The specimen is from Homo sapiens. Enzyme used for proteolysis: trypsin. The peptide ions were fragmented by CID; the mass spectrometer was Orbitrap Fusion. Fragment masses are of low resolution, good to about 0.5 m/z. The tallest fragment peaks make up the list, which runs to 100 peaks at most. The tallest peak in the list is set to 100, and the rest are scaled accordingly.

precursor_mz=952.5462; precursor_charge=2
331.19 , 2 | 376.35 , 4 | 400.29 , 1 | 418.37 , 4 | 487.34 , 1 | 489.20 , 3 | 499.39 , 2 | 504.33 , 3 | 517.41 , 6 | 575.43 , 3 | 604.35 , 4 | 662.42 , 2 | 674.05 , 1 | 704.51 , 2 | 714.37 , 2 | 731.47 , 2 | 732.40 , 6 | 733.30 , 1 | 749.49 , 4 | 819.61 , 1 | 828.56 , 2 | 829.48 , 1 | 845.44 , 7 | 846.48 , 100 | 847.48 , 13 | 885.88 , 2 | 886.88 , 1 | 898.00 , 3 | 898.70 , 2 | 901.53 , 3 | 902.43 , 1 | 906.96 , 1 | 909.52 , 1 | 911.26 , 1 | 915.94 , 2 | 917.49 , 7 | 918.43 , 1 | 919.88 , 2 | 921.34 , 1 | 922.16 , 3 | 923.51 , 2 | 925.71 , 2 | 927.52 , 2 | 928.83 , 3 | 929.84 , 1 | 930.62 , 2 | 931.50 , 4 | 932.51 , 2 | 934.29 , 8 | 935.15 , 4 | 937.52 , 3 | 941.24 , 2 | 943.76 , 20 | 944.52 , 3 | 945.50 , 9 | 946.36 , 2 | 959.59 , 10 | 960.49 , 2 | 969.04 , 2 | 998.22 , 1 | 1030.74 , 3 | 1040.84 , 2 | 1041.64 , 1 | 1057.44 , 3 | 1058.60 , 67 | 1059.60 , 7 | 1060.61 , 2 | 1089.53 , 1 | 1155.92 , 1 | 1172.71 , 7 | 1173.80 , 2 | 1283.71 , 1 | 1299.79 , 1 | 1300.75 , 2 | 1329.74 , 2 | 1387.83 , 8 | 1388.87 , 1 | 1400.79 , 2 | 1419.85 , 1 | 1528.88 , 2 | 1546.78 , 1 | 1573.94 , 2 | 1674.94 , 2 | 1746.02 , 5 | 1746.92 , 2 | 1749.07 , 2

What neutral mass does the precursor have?
First m/z − 1.00728, then × 2: 1903.078 Da.

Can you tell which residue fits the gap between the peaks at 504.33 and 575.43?
It works out to 71.10, which fits alanine (A) (residue mass 71.04).

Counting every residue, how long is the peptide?
14 amino acid residues.

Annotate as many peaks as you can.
[(376.35, "y1"), (504.33, "y2"), (575.43, "y3"), (749.49, "y5"), (959.59, "y7"), (1172.71, "y9"), (1300.75, "y10"), (1387.83, "y11"), (418.37, "b2"), (517.41, "b3"), (604.35, "b4"), (945.50, "b7"), (1400.79, "b12"), (1528.88, "b13"), (714.37, "b5-H2O"), (489.20, "a3"), (917.49, "a7"), (846.48, "y6 or b6"), (1058.60, "y8 or b8"), (943.76, "precursor-H2O^2"), (946.36, "b7 iso1"), (960.49, "y7 iso1"), (1173.80, "y9 iso1"), (1388.87, "y11 iso1")]

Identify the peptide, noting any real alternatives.
1) [TMT6plex]-TSVSQNVIPSSAQK[TMT6plex] (confidence 0.99)

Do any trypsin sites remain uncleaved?
Zero.

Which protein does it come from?
Centromere protein C (CENPC, Q03188), residues 167 to 180.